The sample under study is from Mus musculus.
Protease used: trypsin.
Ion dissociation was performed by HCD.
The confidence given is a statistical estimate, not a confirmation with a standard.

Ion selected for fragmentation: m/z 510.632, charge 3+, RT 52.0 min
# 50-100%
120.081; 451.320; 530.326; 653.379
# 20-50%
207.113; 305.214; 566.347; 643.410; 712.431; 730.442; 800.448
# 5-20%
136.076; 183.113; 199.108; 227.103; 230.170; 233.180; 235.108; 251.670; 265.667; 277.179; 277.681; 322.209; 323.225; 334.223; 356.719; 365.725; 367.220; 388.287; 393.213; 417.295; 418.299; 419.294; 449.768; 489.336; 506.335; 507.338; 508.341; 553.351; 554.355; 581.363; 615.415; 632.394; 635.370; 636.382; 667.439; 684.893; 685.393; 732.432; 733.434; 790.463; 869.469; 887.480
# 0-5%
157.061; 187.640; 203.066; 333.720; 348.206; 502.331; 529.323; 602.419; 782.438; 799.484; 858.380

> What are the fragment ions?
y1 +K[TMTpro] 451.320, y2 +D 566.347, y3 +S 653.379, y4 +F 800.448, y5 +S 887.480, b2 +[TMTpro]-PQ 530.326, b3 +L 643.410, b4 +S 730.442, y3-18 635.370, y4-18 782.438, y5-18 869.469, b4-18 712.431, a2 502.331, a3 615.415, internal SD 203.066, internal SF-28 207.113, internal SF 235.108, Imm-F 120.081, whole tag 305.214

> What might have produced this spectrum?
#1 [TMTpro]-PQLSFSDK[TMTpro]	99%